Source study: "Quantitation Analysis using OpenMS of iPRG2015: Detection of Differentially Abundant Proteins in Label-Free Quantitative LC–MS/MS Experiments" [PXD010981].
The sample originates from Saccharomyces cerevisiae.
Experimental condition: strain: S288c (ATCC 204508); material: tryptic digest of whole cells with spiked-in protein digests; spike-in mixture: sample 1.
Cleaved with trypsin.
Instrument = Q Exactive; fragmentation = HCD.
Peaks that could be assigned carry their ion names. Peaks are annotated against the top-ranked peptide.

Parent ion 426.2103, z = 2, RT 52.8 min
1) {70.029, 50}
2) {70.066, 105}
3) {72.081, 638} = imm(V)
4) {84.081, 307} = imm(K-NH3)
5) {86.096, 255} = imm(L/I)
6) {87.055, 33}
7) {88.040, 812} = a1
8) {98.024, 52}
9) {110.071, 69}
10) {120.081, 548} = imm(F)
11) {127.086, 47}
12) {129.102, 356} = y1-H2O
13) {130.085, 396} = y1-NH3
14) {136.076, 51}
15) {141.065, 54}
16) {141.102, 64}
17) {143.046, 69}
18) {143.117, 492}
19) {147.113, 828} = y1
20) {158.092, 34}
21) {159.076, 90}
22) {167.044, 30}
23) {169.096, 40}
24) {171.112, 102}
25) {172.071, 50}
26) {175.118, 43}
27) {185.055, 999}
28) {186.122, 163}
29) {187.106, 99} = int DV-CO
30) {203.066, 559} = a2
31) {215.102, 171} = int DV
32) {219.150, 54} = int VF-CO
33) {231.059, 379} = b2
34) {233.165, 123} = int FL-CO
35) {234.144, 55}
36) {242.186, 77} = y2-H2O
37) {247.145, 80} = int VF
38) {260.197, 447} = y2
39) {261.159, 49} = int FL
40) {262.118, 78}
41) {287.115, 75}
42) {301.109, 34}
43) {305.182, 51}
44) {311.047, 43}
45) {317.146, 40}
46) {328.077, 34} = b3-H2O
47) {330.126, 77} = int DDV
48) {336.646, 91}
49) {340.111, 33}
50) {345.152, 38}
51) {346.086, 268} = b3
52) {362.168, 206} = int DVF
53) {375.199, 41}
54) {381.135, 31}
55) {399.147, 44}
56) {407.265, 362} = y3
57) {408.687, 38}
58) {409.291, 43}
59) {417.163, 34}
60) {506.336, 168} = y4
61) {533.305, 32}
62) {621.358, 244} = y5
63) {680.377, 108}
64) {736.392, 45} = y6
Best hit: DDDVFLK
Match confidence: very high, 99%
Next best: n/a
Formula: C38H58N8O14
Precursor error: -1.4 ppm
Stretches of unproven order: none